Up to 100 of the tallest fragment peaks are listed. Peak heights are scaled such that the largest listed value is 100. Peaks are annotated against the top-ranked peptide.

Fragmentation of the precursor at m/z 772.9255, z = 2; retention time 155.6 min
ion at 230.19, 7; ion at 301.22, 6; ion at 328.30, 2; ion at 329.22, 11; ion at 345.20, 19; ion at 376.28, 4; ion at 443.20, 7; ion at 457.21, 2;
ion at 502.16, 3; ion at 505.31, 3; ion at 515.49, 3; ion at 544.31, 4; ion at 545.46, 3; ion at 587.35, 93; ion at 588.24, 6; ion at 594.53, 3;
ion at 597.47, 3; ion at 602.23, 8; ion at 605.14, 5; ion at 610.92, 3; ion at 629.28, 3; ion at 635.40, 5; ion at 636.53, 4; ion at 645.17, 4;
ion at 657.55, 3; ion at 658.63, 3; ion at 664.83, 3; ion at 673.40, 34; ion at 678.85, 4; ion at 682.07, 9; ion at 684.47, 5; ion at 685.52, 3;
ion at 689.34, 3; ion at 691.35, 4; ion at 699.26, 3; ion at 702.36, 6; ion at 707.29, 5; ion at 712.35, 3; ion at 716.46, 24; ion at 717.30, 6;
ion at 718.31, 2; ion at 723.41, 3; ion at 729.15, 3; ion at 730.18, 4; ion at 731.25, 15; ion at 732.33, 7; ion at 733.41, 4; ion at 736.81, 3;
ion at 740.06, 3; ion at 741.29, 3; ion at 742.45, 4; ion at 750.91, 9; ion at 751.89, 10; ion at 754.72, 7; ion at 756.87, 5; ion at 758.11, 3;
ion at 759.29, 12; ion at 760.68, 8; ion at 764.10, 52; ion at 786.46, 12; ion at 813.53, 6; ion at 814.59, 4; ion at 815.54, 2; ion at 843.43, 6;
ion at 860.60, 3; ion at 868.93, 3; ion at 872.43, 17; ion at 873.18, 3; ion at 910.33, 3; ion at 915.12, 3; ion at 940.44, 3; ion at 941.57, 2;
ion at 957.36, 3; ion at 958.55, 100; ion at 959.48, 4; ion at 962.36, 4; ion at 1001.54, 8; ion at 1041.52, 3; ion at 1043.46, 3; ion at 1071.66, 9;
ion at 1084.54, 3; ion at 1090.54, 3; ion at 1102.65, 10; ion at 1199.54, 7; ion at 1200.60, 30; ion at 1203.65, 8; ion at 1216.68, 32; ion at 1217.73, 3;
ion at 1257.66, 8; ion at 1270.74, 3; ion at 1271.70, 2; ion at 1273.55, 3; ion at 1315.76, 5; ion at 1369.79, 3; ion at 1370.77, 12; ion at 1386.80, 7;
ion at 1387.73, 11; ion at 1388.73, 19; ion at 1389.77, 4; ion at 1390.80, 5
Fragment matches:
* 345.20 = y3
* 587.35 = y5
* 702.36 = y6
* 759.29 = y7
* 872.43 = y8
* 1001.54 = y9
* 1102.65 = y10
* 1216.68 = y11
* 329.22 = b1
* 443.20 = b2
* 544.31 = b3
* 673.40 = b4
* 786.46 = b5
* 843.43 = b6
* 958.55 = b7
* 1071.66 = b8
* 1200.60 = b9
* 1257.66 = b10
* 1370.77 = b11
* 328.30 = y3-17
* 457.21 = y4-17
* 742.45 = y7-17
* 1084.54 = y10-18
* 940.44 = b7-18
* 301.22 = a1
* 764.10 = precursor-18^2
* 588.24 = y5 isotope
* 959.48 = b7 isotope
* 1217.73 = y11 isotope
Possible identities: {"(tmt)-VNTEIGDLEGLR": "firm"}
Formula: C63[13C]4H114N17[15N]O23
Calculated monoisotopic mass: 1543.8409 Da
Share of listed intensity explained: 59%
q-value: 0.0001
Residues the ladder does not order: none

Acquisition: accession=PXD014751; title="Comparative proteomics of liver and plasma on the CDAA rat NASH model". The specimen is from Rattus norvegicus. Conditions of this sample: strain: Han Wistar (RjHan:WI); time: 12 weeks on diet; diet: CDAA and CSAA animals mixed in one TMT plex. Peptides were generated by digestion with trypsin. Spectra from Orbitrap Fusion Lumos, fragmentation method CID. MS2 resolution: low (0.5 m/z tolerance).